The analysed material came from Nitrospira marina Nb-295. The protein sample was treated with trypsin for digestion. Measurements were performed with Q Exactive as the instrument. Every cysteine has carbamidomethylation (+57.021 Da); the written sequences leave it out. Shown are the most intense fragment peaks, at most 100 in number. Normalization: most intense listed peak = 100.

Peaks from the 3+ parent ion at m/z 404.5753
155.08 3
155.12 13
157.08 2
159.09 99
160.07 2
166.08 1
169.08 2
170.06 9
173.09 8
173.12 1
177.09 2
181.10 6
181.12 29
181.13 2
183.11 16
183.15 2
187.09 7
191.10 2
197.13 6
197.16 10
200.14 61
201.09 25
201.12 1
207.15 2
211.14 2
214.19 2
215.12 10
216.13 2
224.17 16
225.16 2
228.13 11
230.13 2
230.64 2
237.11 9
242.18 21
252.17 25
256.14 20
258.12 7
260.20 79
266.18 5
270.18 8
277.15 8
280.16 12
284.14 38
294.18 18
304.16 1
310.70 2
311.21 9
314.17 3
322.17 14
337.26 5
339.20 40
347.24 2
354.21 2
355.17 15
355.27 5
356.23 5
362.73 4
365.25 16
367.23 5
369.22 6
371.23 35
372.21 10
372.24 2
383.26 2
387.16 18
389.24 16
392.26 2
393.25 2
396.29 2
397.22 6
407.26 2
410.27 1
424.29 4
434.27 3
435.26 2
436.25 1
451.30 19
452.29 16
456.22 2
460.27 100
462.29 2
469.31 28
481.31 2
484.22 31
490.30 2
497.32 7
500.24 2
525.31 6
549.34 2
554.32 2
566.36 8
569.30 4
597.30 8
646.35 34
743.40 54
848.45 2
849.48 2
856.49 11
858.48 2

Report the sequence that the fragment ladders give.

Neutral precursor mass: 1210.704 Da, from m/z 404.5753 at charge 3+.

In the y series, reading runs from the C-terminus and begins at water plus a proton (19.018):
y2 260.20: +241.18 = maybe K + L/I; order not shown
y3 389.24: +129.04 = E
y4 460.27: +71.03 = A
y5 646.35: +186.08 = W
y6 743.40: +97.05 = P
y7 856.49: +113.09 = L/I
From the last y ion to the intact peptide (MH+): 355.22 = a stretch that the mass alone does not identify

b ladder as read from the N-terminus, with a proton (1.007) as the base:
b2 228.13: +227.12 = maybe A + R, or L/I + N, or Q + V; order not shown
b3 356.23: +128.10 = K
b4 469.31: +113.08 = L/I
b5 566.36: +97.05 = P

Result: [gap 227.12]KLPWAE[gap 241.18], incomplete where a mass is shown. Each L may be isoleucine.

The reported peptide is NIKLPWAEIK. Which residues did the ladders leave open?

Gap 227.12 -> NI (227.127)
Gap 241.18 -> IK (241.179)
Whole peptide: calculated 1210.707 Da, measured 1210.704.

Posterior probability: 0.99
Assignments: 159.09 is imm W; 173.09 is internal-AE-CO; 183.15 is internal-LP-CO; 200.14 is a2; 201.09 is internal-AE; 211.14 is internal-LP; 228.13 is b2; 230.13 is internal-WA-CO; 230.64 is y4++; 242.18 is y2-H2O; 256.14 is internal-PW-CO; 258.12 is internal-WA; 260.20 is y2; 284.14 is internal-PW; 314.17 is internal-AEI; 339.20 is b3-NH3; 355.17 is internal-PWA; 355.27 is internal-IKL; 356.23 is b3; 371.23 is y3-H2O; 372.21 is y6++; 387.16 is internal-WAE; 389.24 is y3; 397.22 is internal-LPW; 451.30 is b4-H2O; 452.29 is b4-NH3; 460.27 is y4; 469.31 is b4; 484.22 is internal-PWAE; 500.24 is internal-WAEI; 525.31 is internal-KLPW; 549.34 is y9++; 566.36 is b5; 597.30 is internal-PWAEI; 646.35 is y5; 743.40 is y6; 856.49 is y7